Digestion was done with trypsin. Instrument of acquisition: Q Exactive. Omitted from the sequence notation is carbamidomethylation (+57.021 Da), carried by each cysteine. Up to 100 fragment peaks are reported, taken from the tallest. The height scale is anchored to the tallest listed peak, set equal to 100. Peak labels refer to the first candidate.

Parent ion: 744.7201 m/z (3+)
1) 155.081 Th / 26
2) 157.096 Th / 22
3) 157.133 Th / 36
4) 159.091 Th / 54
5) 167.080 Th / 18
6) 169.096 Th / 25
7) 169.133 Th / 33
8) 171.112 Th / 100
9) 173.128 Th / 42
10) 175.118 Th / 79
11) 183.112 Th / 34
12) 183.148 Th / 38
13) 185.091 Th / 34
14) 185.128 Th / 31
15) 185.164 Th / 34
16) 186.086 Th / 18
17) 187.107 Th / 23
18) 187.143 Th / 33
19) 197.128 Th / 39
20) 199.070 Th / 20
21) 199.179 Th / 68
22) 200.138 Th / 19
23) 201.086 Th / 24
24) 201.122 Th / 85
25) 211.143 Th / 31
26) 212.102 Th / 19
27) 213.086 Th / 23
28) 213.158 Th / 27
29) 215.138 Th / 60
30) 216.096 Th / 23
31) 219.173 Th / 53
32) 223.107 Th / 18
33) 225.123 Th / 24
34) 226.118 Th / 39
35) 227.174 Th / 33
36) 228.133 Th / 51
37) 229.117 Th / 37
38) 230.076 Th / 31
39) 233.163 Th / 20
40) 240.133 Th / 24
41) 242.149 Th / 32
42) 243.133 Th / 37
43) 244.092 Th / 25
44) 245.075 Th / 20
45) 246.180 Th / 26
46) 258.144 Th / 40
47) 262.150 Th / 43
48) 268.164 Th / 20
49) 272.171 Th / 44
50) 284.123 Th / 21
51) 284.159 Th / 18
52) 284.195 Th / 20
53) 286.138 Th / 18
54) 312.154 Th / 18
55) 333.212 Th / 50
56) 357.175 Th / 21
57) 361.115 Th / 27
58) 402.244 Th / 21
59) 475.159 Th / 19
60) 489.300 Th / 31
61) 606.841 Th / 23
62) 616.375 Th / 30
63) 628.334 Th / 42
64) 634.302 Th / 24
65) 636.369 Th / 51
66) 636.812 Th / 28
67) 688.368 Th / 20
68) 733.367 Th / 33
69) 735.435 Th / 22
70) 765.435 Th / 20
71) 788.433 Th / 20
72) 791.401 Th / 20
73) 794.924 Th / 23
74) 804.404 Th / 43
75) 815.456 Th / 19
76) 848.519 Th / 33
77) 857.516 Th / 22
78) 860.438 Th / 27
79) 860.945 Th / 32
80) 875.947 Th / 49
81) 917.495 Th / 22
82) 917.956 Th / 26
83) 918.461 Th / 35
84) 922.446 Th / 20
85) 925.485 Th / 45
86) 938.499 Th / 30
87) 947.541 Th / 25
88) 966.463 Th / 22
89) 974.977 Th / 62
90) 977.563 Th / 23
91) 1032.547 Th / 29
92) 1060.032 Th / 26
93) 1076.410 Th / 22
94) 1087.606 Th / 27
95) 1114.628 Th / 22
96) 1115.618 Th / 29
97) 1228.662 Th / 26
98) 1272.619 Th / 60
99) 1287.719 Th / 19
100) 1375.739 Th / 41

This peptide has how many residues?
The peptide is 20 residues long.

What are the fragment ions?
  246.180 y2 +VK
  333.212 y3 +S
  489.300 y5 +GV
  636.369 y6 +F
  735.435 y7 +V
  848.519 y8 +L
  977.563 y9 +E
  1114.628 y10 +H
  1228.662 y11 +N
  1375.739 y12 +F
  688.368 y12(2+)
  794.924 y14(2+) +NV
  860.438 y15(2+) +M
  917.956 y16(2+) +D
  974.977 y17(2+) +N
  1060.032 y19(2+) +GI
  171.112 b2 +LG
  284.195 b3 +I
  966.463 y17-NH3(2+)
  361.115 internal NDM
  475.159 internal NDMN
  860.945 y15(2+)+i
  918.461 y16(2+)+i

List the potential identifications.
LGINDMNVFNHELVFGVSVK (99%)

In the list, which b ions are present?
b2 and b3.

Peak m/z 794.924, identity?
mz=794.924; ion=y14(2+); description=the last 14 residues (NVFNHELVFGVSVK), charge 2+

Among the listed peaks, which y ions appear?
y2, y3, y5, y6, y7, y8, y9, y10, y11, y12, y14, y15, y16, y17 and y19.